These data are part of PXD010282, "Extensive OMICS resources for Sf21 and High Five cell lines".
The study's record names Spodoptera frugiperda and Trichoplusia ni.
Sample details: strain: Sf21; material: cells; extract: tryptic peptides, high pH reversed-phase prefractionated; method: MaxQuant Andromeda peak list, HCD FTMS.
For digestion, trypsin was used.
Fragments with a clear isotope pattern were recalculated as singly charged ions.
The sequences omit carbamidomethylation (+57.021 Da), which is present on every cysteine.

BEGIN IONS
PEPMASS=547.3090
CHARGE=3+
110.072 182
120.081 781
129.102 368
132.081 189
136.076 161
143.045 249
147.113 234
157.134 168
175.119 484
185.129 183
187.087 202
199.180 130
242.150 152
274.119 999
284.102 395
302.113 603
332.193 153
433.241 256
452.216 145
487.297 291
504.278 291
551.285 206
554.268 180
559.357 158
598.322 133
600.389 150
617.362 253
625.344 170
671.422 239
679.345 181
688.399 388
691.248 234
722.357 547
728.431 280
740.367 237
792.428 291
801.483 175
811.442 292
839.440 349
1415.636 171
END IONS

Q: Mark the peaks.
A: 147.113 y1+, 332.193 y3+, 433.241 y4+, 504.278 y5+, 617.362 y6+, 688.399 y7+, 801.483 y8+, 554.268 b5+, 740.367 b7+, 839.440 b8+, 129.102 y1-H2O+, 722.357 b7-H2O+, 811.442 a8+

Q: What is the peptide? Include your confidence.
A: ERPNGVSVIALATGQK (confidence 0.99)

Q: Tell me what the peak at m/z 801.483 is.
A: m/z: 801.483 | Ion: y8+ | Description: the last 8 residues (IALATGQK), charge 1+

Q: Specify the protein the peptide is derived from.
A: Telomere length and silencing protein 1 homolog (LOC118271059, A0A9R0D718, Spodoptera frugiperda), residues 55 to 70; it is shared, with other genes numbering 1.

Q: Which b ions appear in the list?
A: b5, b7 and b8.

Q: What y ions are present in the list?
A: y1, y3, y4, y5, y6, y7 and y8.